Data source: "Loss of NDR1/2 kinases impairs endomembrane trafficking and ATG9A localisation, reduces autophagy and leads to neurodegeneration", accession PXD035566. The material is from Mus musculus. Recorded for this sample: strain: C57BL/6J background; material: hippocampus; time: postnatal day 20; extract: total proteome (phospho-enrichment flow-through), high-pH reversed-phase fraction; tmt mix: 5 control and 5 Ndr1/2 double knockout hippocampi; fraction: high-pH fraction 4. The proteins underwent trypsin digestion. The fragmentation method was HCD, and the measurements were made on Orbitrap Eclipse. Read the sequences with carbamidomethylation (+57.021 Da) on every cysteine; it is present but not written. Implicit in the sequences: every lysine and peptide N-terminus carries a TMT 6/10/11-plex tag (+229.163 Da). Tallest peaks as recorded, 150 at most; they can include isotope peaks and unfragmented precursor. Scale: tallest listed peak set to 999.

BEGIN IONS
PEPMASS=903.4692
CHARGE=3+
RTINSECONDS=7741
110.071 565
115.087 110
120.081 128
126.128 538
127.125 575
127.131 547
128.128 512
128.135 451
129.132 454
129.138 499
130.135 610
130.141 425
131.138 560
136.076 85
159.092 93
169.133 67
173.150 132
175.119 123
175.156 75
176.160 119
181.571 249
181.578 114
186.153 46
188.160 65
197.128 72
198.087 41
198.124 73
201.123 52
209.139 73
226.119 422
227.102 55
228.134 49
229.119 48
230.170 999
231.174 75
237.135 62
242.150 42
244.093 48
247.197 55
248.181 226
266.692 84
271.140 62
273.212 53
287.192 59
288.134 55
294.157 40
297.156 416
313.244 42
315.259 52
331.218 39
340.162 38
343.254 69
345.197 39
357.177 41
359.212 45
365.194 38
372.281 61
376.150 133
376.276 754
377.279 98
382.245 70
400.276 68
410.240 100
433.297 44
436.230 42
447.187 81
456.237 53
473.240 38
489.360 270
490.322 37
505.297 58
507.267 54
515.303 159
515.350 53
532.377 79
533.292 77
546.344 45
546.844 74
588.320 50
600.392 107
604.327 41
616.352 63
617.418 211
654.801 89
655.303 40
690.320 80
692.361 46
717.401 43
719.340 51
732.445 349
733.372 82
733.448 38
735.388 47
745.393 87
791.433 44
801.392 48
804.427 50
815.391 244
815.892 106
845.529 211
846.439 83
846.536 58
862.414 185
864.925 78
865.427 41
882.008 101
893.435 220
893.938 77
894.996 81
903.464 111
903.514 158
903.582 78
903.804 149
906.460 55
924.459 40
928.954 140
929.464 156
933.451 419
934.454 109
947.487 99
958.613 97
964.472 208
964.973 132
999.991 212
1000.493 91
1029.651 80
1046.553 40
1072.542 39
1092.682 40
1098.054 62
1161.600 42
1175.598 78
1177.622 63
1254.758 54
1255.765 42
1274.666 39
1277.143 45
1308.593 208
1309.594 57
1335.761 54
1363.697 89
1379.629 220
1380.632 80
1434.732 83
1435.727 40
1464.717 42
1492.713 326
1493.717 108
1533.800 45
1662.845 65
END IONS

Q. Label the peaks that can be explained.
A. 126.128 tag reporter, 127.125 tag reporter, 127.131 tag reporter, 128.128 tag reporter, 128.135 tag reporter, 129.132 tag reporter, 129.138 tag reporter, 130.135 tag reporter, 130.141 tag reporter, 131.138 tag reporter, 159.092 imm W, 230.170 intact tag, 231.174 intact tag M+1, 266.692 y2++, 287.192 b1, 372.281 a2, 376.276 y1, 377.279 y1 M+1, 400.276 b2, 515.303 b3, 515.350 y2-NH3, 532.377 y2, 616.352 b4, 717.401 a5, 745.393 b5, 846.439 b6, 903.464 prec+++, 903.804 prec+++ M+1, 947.487 b7, 1046.553 b8, 1175.598 b9, 1177.622 y7, 1274.666 b10, 1363.697 y8, 1434.732 y9, 1435.727 y9 M+1, 1533.800 y10, 1662.845 y11

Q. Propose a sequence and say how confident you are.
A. GLDTETTVEVAWCELQDRK - almost certain, 99%

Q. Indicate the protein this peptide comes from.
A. Serine/threonine-protein kinase WNK1 (Wnk1, P83741), residues 238 to 256.